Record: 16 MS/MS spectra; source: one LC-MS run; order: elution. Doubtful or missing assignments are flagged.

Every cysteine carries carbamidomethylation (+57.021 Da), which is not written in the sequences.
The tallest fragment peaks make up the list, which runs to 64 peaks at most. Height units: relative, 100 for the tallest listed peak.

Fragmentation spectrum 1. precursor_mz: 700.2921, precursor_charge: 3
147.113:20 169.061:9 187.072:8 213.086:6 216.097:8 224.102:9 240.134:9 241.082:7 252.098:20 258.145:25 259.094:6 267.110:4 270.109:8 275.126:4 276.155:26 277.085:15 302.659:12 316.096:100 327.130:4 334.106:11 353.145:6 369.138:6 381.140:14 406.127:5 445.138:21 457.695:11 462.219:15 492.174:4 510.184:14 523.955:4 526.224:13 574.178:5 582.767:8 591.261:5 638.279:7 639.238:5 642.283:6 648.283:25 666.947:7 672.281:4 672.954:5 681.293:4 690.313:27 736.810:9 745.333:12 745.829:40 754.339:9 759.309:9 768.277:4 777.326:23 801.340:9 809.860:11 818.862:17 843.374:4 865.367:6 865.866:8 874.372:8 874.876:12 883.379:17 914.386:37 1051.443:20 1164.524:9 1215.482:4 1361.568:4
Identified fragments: 147.11 -> y1; 276.16 -> y2; 462.22 -> y4; 591.26 -> y5; 648.28 -> y6; 777.33 -> y7; 914.39 -> y8; 457.70 -> y8^2+; 1051.44 -> y9; 526.22 -> y9^2+; 1164.52 -> y10; 582.77 -> y10^2+; 690.31 -> y12^2+; 754.34 -> y13^2+; 818.86 -> y14^2+; 883.38 -> y15^2+; 187.07 -> b2; 334.11 -> b3; 258.15 -> y2-H2O; 759.31 -> y7-H2O; 638.28 -> y11-NH3^2+; 745.33 -> y13-H2O^2+; 745.83 -> y13-NH3^2+; 809.86 -> y14-H2O^2+; 874.37 -> y15-H2O^2+; 874.88 -> y15-NH3^2+; 169.06 -> b2-H2O; 270.11 -> b3-CH4SO; 316.10 -> b3-H2O; 445.14 -> b4-H2O; 574.18 -> b5-H2O; 216.10 -> internal QS; 241.08 -> internal EE-H2O; 259.09 -> internal EE; 267.11 -> internal HE; 275.13 -> internal HH; 277.09 -> internal M(+15.99)E; 406.13 -> internal M(+15.99)EE
Putative peptide: EGM(+15.99)EEQSQLHHEGEGEEK 99%
PTMs: oxidation on M3; Protein's organism: Echinococcus multilocularis; Precursor neutral mass: 2097.854 Da

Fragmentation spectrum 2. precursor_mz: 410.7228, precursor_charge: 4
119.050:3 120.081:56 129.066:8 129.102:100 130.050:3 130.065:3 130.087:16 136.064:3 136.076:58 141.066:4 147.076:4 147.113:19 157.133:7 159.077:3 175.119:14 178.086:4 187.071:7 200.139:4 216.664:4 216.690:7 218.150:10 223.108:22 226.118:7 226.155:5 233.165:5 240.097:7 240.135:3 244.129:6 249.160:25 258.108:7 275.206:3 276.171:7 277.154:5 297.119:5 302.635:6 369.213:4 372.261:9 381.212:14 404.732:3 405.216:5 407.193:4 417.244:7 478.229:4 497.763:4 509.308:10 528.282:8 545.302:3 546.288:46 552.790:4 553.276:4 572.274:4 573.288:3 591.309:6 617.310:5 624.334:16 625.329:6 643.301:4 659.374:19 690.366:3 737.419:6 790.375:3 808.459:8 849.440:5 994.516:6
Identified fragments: 147.11 -> y1; 218.15 -> y2; 381.21 -> y3; 509.31 -> y4; 624.33 -> y5; 737.42 -> y6; 369.21 -> y6^2+; 808.46 -> y7; 404.73 -> y7^2+; 994.52 -> y9; 497.76 -> y9^2+; 690.37 -> y12^2+; 129.10 -> y1-H2O; 130.09 -> y1-NH3; 200.14 -> y2-H2O; 552.79 -> y10-H2O^2+; 553.28 -> y10-NH3^2+; 617.31 -> y11-H2O^2+; 233.17 -> a2; 240.10 -> internal GEA-H2O; 258.11 -> internal GEA; 405.22 -> internal FKE; 407.19 -> internal DKY; 478.23 -> internal DKYA; 120.08 -> imm. F; 136.08 -> imm. Y
Putative peptide: IFKEQGEALDKYAK 99%
PTMs: none; Protein's organism: Echinococcus multilocularis; Precursor neutral mass: 1638.862 Da

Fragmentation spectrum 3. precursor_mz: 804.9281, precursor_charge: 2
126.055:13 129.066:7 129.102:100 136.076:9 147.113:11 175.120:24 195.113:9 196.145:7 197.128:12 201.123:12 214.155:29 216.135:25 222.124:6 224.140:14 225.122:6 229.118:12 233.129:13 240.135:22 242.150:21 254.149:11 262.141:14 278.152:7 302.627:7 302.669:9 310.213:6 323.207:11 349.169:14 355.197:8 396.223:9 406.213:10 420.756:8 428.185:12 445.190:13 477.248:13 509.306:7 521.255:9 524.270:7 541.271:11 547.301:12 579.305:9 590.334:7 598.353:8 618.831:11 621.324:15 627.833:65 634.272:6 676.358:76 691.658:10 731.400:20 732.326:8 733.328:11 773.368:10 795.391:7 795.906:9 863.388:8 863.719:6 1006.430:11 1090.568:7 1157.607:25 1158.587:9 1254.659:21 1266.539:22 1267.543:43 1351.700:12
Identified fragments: 262.14 -> y2; 349.17 -> y3; 521.26 -> y5; 731.40 -> y7; 1157.61 -> y11; 579.31 -> y11^2+; 1254.66 -> y12; 627.83 -> y12^2+; 1351.70 -> y13; 676.36 -> y13^2+; 355.20 -> b3; 618.83 -> y12-H2O^2+; 240.14 -> b2-H2O; 323.21 -> internal KPP; 524.27 -> internal PPSEL; 598.35 -> internal PLTASK; 621.32 -> internal PPPSEL
Putative peptide: EKPPPSELPLTASKD 99%
PTMs: none; Protein's organism: Echinococcus multilocularis; Precursor neutral mass: 1607.842 Da

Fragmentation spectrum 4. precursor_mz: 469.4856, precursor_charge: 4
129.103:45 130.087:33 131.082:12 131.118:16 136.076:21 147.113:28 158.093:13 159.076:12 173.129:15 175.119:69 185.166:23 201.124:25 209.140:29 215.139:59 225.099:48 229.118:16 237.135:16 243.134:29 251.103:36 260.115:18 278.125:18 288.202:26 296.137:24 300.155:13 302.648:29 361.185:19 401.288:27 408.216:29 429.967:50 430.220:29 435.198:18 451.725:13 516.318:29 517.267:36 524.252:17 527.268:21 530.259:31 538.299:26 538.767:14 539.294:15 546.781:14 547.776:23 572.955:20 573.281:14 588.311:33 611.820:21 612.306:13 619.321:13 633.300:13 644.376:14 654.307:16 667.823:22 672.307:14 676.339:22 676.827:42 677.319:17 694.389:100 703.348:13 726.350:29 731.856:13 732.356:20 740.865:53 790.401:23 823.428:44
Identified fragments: 147.11 -> y1; 611.82 -> y10^2+; 408.22 -> y10^3+; 676.34 -> y11^2+; 740.87 -> y12^2+; 790.40 -> y13^2+; 527.27 -> y13^3+; 572.96 -> y14^3+; 429.97 -> y14^4+; 451.73 -> y15^4+; 159.08 -> b2; 296.14 -> b3; 524.25 -> b5; 129.10 -> y1-H2O; 130.09 -> y1-NH3; 619.32 -> y5-NH3; 667.82 -> y11-NH3^2+; 731.86 -> y12-H2O^2+; 732.36 -> y12-NH3^2+; 278.13 -> b3-H2O; 131.08 -> a2; 430.22 -> y14^4+ isotope
Putative peptide: ASHVEELRDAMFRGEK 90%
PTMs: none; Protein's organism: Echinococcus multilocularis; Precursor neutral mass: 1873.913 Da

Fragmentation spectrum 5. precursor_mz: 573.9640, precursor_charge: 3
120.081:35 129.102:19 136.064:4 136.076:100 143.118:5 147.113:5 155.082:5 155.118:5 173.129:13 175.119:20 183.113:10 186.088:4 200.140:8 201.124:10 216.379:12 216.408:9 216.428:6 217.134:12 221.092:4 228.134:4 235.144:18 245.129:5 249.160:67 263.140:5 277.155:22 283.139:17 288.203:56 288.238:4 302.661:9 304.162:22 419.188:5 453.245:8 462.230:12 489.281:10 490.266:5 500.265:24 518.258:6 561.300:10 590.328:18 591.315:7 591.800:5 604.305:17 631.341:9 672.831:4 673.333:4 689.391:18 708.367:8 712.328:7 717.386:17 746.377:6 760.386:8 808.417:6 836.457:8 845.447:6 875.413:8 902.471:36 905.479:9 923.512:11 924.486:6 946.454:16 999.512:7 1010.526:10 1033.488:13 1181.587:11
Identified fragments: 147.11 -> y1; 489.28 -> y4; 590.33 -> y5; 689.39 -> y6; 836.46 -> y7; 923.51 -> y8; 1010.53 -> y9; 1181.59 -> y11; 672.83 -> y12^2+; 277.16 -> b2; 129.10 -> y1-H2O; 905.48 -> y8-H2O; 453.25 -> y8-H2O^2+; 249.16 -> a2; 120.08 -> imm. F; 136.08 -> imm. Y; 673.33 -> y12^2+ isotope
Putative peptide: YIVYGNSSFVTGERK 99%
PTMs: none; Protein's organism: Echinococcus multilocularis; Precursor neutral mass: 1718.870 Da
Probably co-isolated: LSADELVDER, charge 2, m/z 573.79; its peaks: 175.12 -> y1; 201.12 -> b2; 304.16 -> y2; 419.19 -> y3; 518.26 -> y4; 631.34 -> y5; 760.39 -> y6; 875.41 -> y7; 946.45 -> y8; 1033.49 -> y9

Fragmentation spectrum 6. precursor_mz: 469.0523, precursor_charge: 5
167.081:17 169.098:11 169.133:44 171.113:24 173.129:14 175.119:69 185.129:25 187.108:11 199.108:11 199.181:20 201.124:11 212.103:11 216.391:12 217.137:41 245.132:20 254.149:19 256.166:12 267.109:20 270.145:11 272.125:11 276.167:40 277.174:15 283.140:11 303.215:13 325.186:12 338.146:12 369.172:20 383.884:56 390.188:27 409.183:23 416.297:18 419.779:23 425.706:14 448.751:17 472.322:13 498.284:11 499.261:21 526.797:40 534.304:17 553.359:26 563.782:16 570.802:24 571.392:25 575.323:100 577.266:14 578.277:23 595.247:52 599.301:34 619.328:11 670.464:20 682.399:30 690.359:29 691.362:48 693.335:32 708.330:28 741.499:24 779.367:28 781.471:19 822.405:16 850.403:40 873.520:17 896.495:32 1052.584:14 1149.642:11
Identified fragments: 175.12 -> y1; 303.22 -> y2; 416.30 -> y3; 553.36 -> y4; 682.40 -> y5; 781.47 -> y6; 896.50 -> y7; 448.75 -> y7^2+; 498.28 -> y8^2+; 1052.58 -> y9; 526.80 -> y9^2+; 1149.64 -> y10; 575.32 -> y10^2+; 383.88 -> y10^3+; 267.11 -> b2; 338.15 -> b3; 409.18 -> b4; 595.25 -> b6; 708.33 -> b7; 779.37 -> b8; 390.19 -> b8^2+; 850.40 -> b9; 425.71 -> b9^2+; 822.41 -> a9; 169.10 -> internal AP; 171.11 -> internal GL; 185.13 -> internal LA; 254.15 -> internal PGV; 256.17 -> internal LAA; 272.13 -> internal EAA; 325.19 -> internal APGV
Putative peptide: HEAAEGLAALASAPGVDVEHIKR 99%
PTMs: none; Protein's organism: Echinococcus multilocularis; Precursor neutral mass: 2340.225 Da

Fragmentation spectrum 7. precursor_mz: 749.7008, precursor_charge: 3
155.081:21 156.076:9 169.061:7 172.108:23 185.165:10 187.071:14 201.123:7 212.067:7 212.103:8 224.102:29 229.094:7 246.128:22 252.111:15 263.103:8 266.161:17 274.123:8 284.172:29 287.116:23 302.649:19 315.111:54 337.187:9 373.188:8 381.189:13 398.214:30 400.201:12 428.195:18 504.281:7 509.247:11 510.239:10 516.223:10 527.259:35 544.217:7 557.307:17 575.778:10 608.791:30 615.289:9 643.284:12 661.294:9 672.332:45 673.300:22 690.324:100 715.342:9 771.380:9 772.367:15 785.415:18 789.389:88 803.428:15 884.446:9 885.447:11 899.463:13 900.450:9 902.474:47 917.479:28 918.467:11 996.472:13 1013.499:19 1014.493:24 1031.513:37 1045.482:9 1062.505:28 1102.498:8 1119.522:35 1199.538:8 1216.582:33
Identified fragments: 284.17 -> y2; 398.21 -> y3; 527.26 -> y4; 690.32 -> y5; 789.39 -> y6; 902.47 -> y7; 1062.51 -> y8; 1119.52 -> y9; 1216.58 -> y10; 608.79 -> y10^2+; 187.07 -> b2; 803.43 -> b7; 917.48 -> b8; 1031.51 -> b9; 266.16 -> y2-H2O; 381.19 -> y3-NH3; 509.25 -> y4-H2O; 510.24 -> y4-NH3; 673.30 -> y5-NH3; 771.38 -> y6-H2O; 772.37 -> y6-NH3; 885.45 -> y7-NH3; 1045.48 -> y8-NH3; 1102.50 -> y9-NH3; 1199.54 -> y10-NH3; 169.06 -> b2-H2O; 557.31 -> b5-H2O; 672.33 -> b6-H2O; 785.42 -> b7-H2O; 899.46 -> b8-H2O; 900.45 -> b8-NH3; 1013.50 -> b9-H2O; 1014.49 -> b9-NH3; 155.08 -> internal PG; 212.10 -> internal NP; 229.09 -> internal NN; 246.13 -> internal CI-CO; 252.11 -> internal NH; 263.10 -> internal FD; 274.12 -> internal CI; 315.11 -> internal PGC; 373.19 -> internal CIV; 428.20 -> internal PGCI; 504.28 -> internal LKFD; 544.22 -> internal YENH
Putative peptide: EGLKFDINNPGCIVYENHK 99%
PTMs: only the fixed ones; Protein's organism: Echinococcus multilocularis; Precursor neutral mass: 2246.081 Da

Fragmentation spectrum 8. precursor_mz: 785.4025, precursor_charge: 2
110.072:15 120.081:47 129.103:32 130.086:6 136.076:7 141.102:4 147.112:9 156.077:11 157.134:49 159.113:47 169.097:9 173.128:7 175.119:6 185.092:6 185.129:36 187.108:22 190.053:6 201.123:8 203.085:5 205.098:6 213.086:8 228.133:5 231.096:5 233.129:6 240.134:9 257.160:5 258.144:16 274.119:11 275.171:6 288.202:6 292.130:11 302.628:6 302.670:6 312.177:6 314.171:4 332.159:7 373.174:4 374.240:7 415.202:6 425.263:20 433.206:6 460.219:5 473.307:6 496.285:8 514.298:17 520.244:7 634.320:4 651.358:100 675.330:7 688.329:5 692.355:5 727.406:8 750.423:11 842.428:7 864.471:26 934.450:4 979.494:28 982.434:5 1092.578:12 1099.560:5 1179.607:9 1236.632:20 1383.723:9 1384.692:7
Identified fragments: 156.08 -> y1; 312.18 -> y2; 425.26 -> y3; 651.36 -> y5; 750.42 -> y6; 864.47 -> y7; 979.49 -> y8; 1092.58 -> y9; 1179.61 -> y10; 1236.63 -> y11; 692.36 -> y12^2+; 187.11 -> b2; 169.10 -> b2-H2O; 460.22 -> b5-H2O; 688.33 -> b7-H2O; 159.11 -> a2; 173.13 -> internal SL-CO; 201.12 -> internal SL; 205.10 -> internal FG; 240.13 -> internal GSL-H2O; 258.14 -> internal GSL; 274.12 -> internal FGS-H2O; 292.13 -> internal FGS; 373.17 -> internal GSLD; 496.29 -> internal PELR; 110.07 -> imm. H; 120.08 -> imm. F
Putative peptide: SVFGSLDNVPELRH 99%
PTMs: none; Protein's organism: Echinococcus multilocularis; Precursor neutral mass: 1568.790 Da

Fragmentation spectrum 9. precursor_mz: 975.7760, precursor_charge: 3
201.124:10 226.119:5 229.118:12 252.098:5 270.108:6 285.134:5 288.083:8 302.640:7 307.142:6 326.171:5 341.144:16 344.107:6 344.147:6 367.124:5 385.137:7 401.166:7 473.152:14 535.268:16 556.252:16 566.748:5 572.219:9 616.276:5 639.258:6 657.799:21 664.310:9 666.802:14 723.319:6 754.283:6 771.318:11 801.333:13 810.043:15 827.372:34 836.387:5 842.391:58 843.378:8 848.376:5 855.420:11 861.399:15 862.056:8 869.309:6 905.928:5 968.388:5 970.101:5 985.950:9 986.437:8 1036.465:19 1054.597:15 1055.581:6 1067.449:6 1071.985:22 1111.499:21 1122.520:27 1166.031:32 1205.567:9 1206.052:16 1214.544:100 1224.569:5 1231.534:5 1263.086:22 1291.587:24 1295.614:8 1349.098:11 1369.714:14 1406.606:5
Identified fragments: 535.27 -> y4; 664.31 -> y5; 827.37 -> y6; 1111.50 -> y8; 556.25 -> y8^2+; 1224.57 -> y9; 1295.61 -> y10; 855.42 -> y13^2+; 905.93 -> y14^2+; 985.95 -> y15^2+; 1036.47 -> y16^2+; 1071.99 -> y17^2+; 1122.52 -> y18^2+; 1166.03 -> y19^2+; 1214.54 -> y20^2+; 1263.09 -> y21^2+; 1291.59 -> y22^2+; 861.40 -> y22^3+; 1349.10 -> y23^2+; 1406.61 -> y24^2+; 229.12 -> b2; 344.15 -> b3; 401.17 -> b4; 1205.57 -> y20-H2O^2+; 1206.05 -> y20-NH3^2+; 836.39 -> b9-H2O; 201.12 -> a2; 970.10 -> p-NH3^3+; 270.11 -> internal DGP; 285.13 -> internal HF; 288.08 -> internal DDG; 385.14 -> internal DDGP
Putative peptide: LDDGPPSTATCTREEALHFYETMQR 99%
PTMs: only the fixed ones; Protein's organism: Echinococcus multilocularis; Precursor neutral mass: 2924.306 Da

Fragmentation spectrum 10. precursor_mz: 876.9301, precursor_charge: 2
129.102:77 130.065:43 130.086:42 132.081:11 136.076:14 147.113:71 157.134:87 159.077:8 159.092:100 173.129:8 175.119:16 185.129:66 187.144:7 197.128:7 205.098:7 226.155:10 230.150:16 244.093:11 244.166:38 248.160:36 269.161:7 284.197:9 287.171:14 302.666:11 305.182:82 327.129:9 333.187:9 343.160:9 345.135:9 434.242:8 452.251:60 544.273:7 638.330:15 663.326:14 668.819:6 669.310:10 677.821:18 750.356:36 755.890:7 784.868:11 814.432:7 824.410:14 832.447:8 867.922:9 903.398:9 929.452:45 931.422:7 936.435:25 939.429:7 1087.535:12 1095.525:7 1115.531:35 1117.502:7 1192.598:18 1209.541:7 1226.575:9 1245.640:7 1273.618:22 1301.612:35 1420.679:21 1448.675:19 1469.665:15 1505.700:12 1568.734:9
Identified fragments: 147.11 -> y1; 248.16 -> y2; 305.18 -> y3; 452.25 -> y4; 638.33 -> y5; 824.41 -> y6; 939.43 -> y7; 1226.58 -> y9; 677.82 -> y10^2+; 1469.67 -> y11; 1568.73 -> y12; 784.87 -> y12^2+; 185.13 -> b2; 284.20 -> b3; 814.43 -> b7; 929.45 -> b8; 1115.53 -> b9; 1301.61 -> b10; 1448.68 -> b11; 1505.70 -> b12; 129.10 -> y1-H2O; 130.09 -> y1-NH3; 230.15 -> y2-H2O; 287.17 -> y3-H2O; 434.24 -> y4-H2O; 1209.54 -> y9-NH3; 668.82 -> y10-H2O^2+; 669.31 -> y10-NH3^2+; 157.13 -> a2; 1087.54 -> a9; 1273.62 -> a10; 1420.68 -> a11; 867.92 -> p-H2O^2+; 159.08 -> internal GT; 205.10 -> internal FG; 244.09 -> internal DQ; 343.16 -> internal VDQ; 159.09 -> imm. W
Putative peptide: AIVDQMRDWWFGTK 99%
PTMs: none; Protein's organism: Echinococcus multilocularis; Precursor neutral mass: 1751.846 Da

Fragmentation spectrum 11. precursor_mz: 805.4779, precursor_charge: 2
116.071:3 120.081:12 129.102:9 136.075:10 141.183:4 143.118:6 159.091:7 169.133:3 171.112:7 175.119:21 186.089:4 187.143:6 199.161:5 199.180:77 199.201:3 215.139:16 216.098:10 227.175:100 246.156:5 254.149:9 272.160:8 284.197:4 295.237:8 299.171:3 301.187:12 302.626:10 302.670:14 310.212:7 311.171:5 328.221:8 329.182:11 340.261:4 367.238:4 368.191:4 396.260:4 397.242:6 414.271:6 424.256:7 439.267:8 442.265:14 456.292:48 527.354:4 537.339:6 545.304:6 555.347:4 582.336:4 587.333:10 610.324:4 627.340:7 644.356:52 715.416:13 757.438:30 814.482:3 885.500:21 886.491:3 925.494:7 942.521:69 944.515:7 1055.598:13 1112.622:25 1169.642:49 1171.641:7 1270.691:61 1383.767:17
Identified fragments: 175.12 -> y1; 246.16 -> y2; 456.29 -> y4; 587.33 -> y5; 644.36 -> y6; 757.44 -> y7; 885.50 -> y8; 942.52 -> y9; 1055.60 -> y10; 1112.62 -> y11; 1169.64 -> y12; 1270.69 -> y13; 1383.77 -> y14; 227.18 -> b2; 340.26 -> b3; 555.35 -> b6; 439.27 -> y4-NH3; 925.49 -> y9-NH3; 537.34 -> b6-H2O; 199.18 -> a2; 527.35 -> a6; 143.12 -> internal GL-CO; 171.11 -> internal GL; 186.09 -> internal GQ; 187.14 -> internal IT-CO; 215.14 -> internal IT; 216.10 -> internal TGG; 254.15 -> internal ITG-H2O; 272.16 -> internal ITG; 299.17 -> internal LGQ; 310.21 -> internal LIT-H2O; 328.22 -> internal LIT; 329.18 -> internal ITGG
Putative peptide: ILITGGLGQLGMPLAR 99%
PTMs: none; Protein's organism: Echinococcus multilocularis; Precursor neutral mass: 1608.941 Da

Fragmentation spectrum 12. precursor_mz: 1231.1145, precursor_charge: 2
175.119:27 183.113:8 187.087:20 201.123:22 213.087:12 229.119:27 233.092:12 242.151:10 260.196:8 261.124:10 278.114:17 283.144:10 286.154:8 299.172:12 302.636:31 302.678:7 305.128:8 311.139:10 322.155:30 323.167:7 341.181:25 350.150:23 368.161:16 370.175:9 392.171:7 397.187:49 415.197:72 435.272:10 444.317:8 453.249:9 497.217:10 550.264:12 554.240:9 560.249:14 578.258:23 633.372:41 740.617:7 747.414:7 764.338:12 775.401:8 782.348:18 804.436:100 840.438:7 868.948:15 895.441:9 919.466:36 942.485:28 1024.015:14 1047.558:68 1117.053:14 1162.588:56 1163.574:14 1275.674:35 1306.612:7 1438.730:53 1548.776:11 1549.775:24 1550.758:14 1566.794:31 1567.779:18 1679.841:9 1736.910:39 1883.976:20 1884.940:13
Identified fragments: 175.12 -> y1; 435.27 -> y3; 633.37 -> y5; 747.41 -> y6; 804.44 -> y7; 919.47 -> y8; 1047.56 -> y9; 1162.59 -> y10; 1275.67 -> y11; 1438.73 -> y12; 1566.79 -> y13; 840.44 -> y14^2+; 1736.91 -> y15; 868.95 -> y15^2+; 1883.98 -> y16; 942.49 -> y16^2+; 1024.02 -> y17^2+; 1117.05 -> y18^2+; 229.12 -> b2; 415.20 -> b3; 578.26 -> b4; 782.35 -> b6; 895.44 -> b7; 1548.78 -> y13-H2O; 1549.78 -> y13-NH3; 397.19 -> b3-H2O; 560.25 -> b4-H2O; 764.34 -> b6-H2O; 201.12 -> a2; 550.26 -> a4; 242.15 -> internal IQ; 283.14 -> internal YF-CO; 286.15 -> internal VW; 299.17 -> internal GIQ; 311.14 -> internal YF; 322.16 -> internal WY-CO; 350.15 -> internal WY; 368.16 -> internal YFG; 370.18 -> internal GNPT; 497.22 -> internal WYF; 554.24 -> internal WYFG
Putative peptide: EVWYFGIQYIDKDGNPTFLR 99%
PTMs: none; Protein's organism: Echinococcus multilocularis; Precursor neutral mass: 2460.214 Da

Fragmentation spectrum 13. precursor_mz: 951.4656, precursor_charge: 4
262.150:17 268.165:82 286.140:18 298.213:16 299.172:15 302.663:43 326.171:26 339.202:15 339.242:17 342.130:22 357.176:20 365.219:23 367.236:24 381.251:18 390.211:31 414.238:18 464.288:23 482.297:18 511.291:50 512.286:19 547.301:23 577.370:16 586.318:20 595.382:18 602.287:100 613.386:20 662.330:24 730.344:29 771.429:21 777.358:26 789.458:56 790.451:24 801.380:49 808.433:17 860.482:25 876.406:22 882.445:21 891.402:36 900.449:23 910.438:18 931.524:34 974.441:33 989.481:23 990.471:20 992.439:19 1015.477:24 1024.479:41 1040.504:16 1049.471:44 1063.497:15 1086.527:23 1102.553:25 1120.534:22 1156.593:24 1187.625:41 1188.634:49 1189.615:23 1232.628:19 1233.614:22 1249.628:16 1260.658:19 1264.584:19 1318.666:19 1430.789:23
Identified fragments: 547.30 -> y4; 662.33 -> y5; 777.36 -> y6; 891.40 -> y7; 992.44 -> y8; 1049.47 -> y9; 298.21 -> b3; 974.44 -> y8-H2O; 381.25 -> b4-H2O; 482.30 -> b5-H2O; 595.38 -> b6-H2O
Putative peptide: ALLTTLLANTNTPM(+15.99)AFAEHLNDGLSGAGTNDDQLMR 60%
Precursor neutral mass: 3801.833 Da

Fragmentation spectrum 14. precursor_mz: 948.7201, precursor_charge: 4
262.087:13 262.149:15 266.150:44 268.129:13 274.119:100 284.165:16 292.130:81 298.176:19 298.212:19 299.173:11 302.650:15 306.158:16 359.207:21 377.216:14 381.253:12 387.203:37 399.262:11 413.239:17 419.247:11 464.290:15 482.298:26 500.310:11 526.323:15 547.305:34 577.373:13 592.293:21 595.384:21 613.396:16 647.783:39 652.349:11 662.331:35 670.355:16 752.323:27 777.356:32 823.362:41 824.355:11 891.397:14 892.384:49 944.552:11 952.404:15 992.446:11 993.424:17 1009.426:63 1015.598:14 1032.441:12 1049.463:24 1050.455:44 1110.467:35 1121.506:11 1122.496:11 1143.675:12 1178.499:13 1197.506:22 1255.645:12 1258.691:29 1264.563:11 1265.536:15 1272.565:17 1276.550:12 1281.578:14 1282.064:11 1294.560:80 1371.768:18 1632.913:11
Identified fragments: 592.29 -> y5; 752.32 -> y6; 823.36 -> y7; 952.40 -> y8; 1009.43 -> y9; 1110.47 -> y10; 1197.51 -> y11; 1294.56 -> y12; 647.78 -> y12^2+; 292.13 -> b3; 1276.55 -> y12-H2O; 1122.50 -> y21-H2O^2+; 274.12 -> b3-H2O; 387.20 -> b4-H2O; 670.36 -> b7-H2O; 262.09 -> internal TC; 298.18 -> internal SLP
Putative peptide: GFSLPSVPTASILLFLHGQGTITCPSTGEACSQETK 90%
PTMs: only the fixed ones; Protein's organism: Echinococcus multilocularis; Precursor neutral mass: 3790.851 Da
Probably co-isolated: ALLTTLLANTNTPMAFAEHLNDGLSGAGTNDDQLMR, charge 4, m/z 947.47; its peaks: 298.21 -> b3; 306.16 -> y2; 399.26 -> b4; 419.25 -> y3; 500.31 -> b5; 547.31 -> y4; 613.40 -> b6; 662.33 -> y5; 777.36 -> y6; 891.40 -> y7; 992.45 -> y8; 1049.46 -> y9; 1264.56 -> y12

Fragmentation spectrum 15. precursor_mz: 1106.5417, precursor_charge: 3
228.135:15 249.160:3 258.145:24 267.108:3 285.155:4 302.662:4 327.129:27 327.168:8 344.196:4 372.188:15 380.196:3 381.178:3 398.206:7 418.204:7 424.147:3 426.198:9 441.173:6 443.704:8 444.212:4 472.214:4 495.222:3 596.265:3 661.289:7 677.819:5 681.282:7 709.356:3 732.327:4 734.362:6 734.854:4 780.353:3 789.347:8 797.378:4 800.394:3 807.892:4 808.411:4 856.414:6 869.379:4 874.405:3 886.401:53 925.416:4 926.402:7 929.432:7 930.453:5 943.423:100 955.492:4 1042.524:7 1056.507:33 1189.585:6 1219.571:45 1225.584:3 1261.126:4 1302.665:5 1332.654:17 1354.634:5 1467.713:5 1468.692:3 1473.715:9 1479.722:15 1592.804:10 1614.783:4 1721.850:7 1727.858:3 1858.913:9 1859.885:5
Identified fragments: 418.20 -> y3; 661.29 -> y5; 732.33 -> y6; 789.35 -> y7; 886.40 -> y8; 443.70 -> y8^2+; 943.42 -> y9; 472.21 -> y9^2+; 1056.51 -> y10; 1219.57 -> y11; 1332.65 -> y12; 1479.72 -> y13; 1592.80 -> y14; 1721.85 -> y15; 1858.91 -> y16; 1261.13 -> y22^2+; 1473.72 -> y26^2+; 258.15 -> b3; 372.19 -> b4; 797.38 -> b8; 869.38 -> y8-NH3; 925.42 -> y9-H2O; 926.40 -> y9-NH3; 681.28 -> b7-NH3; 780.35 -> b8-NH3; 344.20 -> a4; 228.14 -> internal IN; 267.11 -> internal HE; 285.16 -> internal GIN; 327.13 -> internal PND; 380.20 -> internal LHE; 426.20 -> internal PNDV; 441.17 -> internal NPND
Putative peptide: SGINPNDVSFVDTLHELFIYIGPGANENER 99%
PTMs: none; Protein's organism: Echinococcus multilocularis; Precursor neutral mass: 3316.603 Da

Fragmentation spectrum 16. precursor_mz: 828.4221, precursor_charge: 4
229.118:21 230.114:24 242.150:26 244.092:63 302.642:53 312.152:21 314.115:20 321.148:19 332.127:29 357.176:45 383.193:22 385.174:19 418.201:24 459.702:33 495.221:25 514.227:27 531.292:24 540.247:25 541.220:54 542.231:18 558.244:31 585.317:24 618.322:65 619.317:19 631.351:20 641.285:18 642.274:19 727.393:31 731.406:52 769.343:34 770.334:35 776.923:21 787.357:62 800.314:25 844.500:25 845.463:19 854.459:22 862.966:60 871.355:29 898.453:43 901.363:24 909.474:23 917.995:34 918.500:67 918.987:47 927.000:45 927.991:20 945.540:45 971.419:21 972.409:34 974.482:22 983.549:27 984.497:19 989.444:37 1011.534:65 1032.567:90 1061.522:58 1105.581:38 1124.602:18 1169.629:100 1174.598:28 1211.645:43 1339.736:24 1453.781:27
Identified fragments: 418.20 -> y3; 531.29 -> y4; 618.32 -> y5; 731.41 -> y6; 844.50 -> y7; 945.54 -> y8; 1032.57 -> y9; 1169.63 -> y10; 585.32 -> y10^2+; 1339.74 -> y12; 1453.78 -> y13; 727.39 -> y13^2+; 776.92 -> y14^2+; 862.97 -> y16^2+; 927.00 -> y17^2+; 983.55 -> y18^2+; 1061.52 -> y29^3+; 230.11 -> b2; 558.24 -> b5; 787.36 -> b7; 989.44 -> b9; 854.46 -> y16-NH3^2+; 918.00 -> y17-H2O^2+; 918.50 -> y17-NH3^2+; 540.25 -> b5-H2O; 541.22 -> b5-NH3; 641.29 -> b6-H2O; 642.27 -> b6-NH3; 769.34 -> b7-H2O; 770.33 -> b7-NH3; 901.36 -> b8-NH3; 971.42 -> b9-H2O; 972.41 -> b9-NH3; 229.12 -> internal ID; 242.15 -> internal QL; 244.09 -> internal DQ; 357.18 -> internal IDQ
Putative peptide: QTDNVTQMAIDQLQATVNGLHSTLLSLNER 99%
PTMs: none; Protein's organism: Echinococcus multilocularis; Precursor neutral mass: 3309.659 Da

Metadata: This one is from Echinococcus multilocularis. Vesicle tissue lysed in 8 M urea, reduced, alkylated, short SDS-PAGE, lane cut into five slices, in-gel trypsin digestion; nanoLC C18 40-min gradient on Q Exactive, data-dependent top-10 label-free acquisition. The sample: material: metacestode vesicle tissue; method: nanoLC C18, Q Exactive, data-dependent label-free. Peptides were produced with trypsin as the protease. Fragmentation by HCD.